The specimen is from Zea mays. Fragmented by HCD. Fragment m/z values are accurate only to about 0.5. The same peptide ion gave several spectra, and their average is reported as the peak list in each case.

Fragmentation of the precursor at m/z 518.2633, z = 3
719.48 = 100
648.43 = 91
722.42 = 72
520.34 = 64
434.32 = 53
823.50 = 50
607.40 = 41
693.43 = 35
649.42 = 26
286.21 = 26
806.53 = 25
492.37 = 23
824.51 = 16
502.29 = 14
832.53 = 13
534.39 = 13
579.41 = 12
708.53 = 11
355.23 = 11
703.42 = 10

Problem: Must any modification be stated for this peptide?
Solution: No, none to report.

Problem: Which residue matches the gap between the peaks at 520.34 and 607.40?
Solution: A gap of 87.06 fits serine (S), residue mass 87.03.

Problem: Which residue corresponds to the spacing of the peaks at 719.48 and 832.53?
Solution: Gap 113.05: leucine or isoleucine (L/I), residue mass 113.08.

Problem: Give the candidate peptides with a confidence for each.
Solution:
  RESFSNLADVWTK	99%

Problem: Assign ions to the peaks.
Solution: 286.21 is b2, 355.23 is b3-H2O, 434.32 is y3, 492.37 is a4, 520.34 is b4, 579.41 is a5, 607.40 is b5, 648.43 is y5, 649.42 is y5 isotope, 703.42 is b6-H2O, 719.48 is y6, 806.53 is a7, 832.53 is y7

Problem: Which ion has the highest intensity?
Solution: The signal at m/z 719.48 is annotated y6: the last 6 residues (ADVWTK), charge 1+.

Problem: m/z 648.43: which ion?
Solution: The peak at m/z 648.43 comes from y5, that is, the last 5 residues (DVWTK), charge 1+.